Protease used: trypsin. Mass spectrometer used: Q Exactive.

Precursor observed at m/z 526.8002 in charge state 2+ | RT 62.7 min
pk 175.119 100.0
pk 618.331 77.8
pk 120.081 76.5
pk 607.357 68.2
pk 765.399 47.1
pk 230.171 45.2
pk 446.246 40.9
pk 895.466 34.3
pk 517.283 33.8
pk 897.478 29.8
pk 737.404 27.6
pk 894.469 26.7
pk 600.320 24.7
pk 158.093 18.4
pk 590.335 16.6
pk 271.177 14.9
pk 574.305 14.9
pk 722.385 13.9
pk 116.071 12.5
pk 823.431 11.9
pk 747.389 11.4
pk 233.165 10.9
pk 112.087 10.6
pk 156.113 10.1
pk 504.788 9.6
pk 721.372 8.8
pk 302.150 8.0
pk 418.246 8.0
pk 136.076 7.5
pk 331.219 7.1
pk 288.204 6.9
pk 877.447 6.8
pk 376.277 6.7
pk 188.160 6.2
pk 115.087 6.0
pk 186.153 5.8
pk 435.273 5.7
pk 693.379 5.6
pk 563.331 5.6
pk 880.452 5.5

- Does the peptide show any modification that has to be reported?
  Yes. To report: a TMT 6/10/11-plex tag on the N-terminus.

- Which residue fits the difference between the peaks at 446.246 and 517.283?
  The gap comes to 71.037. The residue that fits is alanine (A), residue mass 71.037.

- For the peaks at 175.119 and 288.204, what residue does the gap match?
  Here the gap is 113.085, a match for leucine or isoleucine (L/I) with its residue mass of 113.084.

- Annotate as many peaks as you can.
  175.119 is y1; 618.331 is b4; 120.081 is immonium F; 607.357 is y5; 765.399 is b5; 230.171 is tag ion; 446.246 is b2; 517.283 is b3; 737.404 is a5; 600.320 is b4-H2O; 158.093 is y1-NH3; 590.335 is y5-NH3; 271.177 is y2-NH3; 722.385 is y6; 747.389 is b5-H2O; 112.087 is immonium R-NH3; 331.219 is b1; 288.204 is y2; 435.273 is y3

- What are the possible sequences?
  (tmt)-TDATFIR [very high]

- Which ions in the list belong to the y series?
  y1, y2, y3, y5 and y6.

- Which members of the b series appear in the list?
  b1, b2, b3, b4 and b5.